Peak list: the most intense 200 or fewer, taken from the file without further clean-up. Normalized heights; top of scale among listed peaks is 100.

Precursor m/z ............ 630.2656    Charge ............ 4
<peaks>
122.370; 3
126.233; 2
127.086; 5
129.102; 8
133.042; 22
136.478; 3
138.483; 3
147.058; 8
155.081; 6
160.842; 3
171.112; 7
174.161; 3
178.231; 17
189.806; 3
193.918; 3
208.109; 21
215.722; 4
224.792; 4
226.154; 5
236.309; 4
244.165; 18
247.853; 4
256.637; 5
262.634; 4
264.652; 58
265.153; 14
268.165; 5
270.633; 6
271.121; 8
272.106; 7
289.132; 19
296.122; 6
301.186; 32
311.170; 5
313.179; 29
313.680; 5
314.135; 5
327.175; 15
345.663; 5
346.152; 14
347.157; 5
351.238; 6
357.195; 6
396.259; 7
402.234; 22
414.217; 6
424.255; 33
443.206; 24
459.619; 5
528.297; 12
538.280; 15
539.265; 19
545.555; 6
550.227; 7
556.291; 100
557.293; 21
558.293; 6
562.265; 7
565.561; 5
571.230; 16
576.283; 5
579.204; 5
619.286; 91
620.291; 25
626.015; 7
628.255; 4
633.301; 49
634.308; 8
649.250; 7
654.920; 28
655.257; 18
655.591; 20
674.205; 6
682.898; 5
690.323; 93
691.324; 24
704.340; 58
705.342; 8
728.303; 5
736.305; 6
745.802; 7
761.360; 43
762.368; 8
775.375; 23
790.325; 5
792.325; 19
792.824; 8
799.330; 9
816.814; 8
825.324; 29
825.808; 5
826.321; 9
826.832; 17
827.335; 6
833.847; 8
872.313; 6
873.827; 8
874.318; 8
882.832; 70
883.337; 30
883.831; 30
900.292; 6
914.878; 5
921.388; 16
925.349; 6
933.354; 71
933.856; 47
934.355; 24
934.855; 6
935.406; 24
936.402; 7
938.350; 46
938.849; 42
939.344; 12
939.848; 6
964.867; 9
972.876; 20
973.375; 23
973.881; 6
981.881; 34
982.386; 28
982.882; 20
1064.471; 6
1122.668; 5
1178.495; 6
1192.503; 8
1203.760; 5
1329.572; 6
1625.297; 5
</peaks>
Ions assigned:
244.165  y(2) +PK
301.186  y(3) +G
402.234  y(4) +T
562.265  y(5) +C(+57.02)
619.286  y(6) +G
690.323  y(7) +A
345.663  y(7)++
761.360  y(8) +A
935.406  y(9) +C(+71.04)
1192.503  y(11) +EQ
1329.572  y(12) +H
825.324  y(14)++ +C(+57.02)C(+57.02)
882.832  y(15)++ +D
933.354  y(16)++ +T
981.881  y(17)++ +P
654.920  y(17)+++
289.132  b(2) +C(+57.02)K
346.152  b(3) +G
443.206  b(4) +P
556.291  b(5) +L
327.175  b(6)++ +P
792.325  b(13)++
129.102  y(1)-H2O
226.154  y(2)-H2O
873.827  y(15)-H2O++
874.318  y(15)-NH3++
972.876  y(17)-H2O++
271.121  b(2)-H2O
272.106  b(2)-NH3
538.280  b(5)-H2O
539.265  b(5)-NH3
133.042  a(1)
528.297  a(5)
127.086  GP-CO internal
155.081  GP internal
268.165  GPL internal
296.122  PTD-H2O internal
314.135  PTD internal
396.259  KGPL internal
347.157  b(3) 13C
557.293  b(5) 13C
558.293  b(5) 13C2
620.291  y(6) 13C
655.257  y(17)+++ 13C
655.591  y(17)+++ 13C2
691.324  y(7) 13C
762.368  y(8) 13C
792.824  b(13)++ 13C
883.337  y(15)++ 13C
883.831  y(15)++ 13C2
933.856  y(16)++ 13C
934.355  y(16)++ 13C2
934.855  y(16)++ 13C3
936.402  y(9) 13C
973.375  y(17)-H2O++ 13C
973.881  y(17)-H2O++ 13C2
982.386  y(17)++ 13C
982.882  y(17)++ 13C2
Match: C(+57.02)KGPLPTDC(+57.02)C(+57.02)HEQC(+71.04)AAGC(+57.02)TGPK - 75%

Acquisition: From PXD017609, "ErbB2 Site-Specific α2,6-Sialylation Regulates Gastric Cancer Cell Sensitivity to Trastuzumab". Sample: Homo sapiens. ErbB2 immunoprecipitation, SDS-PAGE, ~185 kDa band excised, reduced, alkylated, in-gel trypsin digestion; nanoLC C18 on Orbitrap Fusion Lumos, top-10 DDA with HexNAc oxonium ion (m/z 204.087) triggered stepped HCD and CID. Experimental condition: material: ErbB2 immunoprecipitate, gel band. The peptides come from proteins digested with trypsin. Method used for fragmentation: HCD.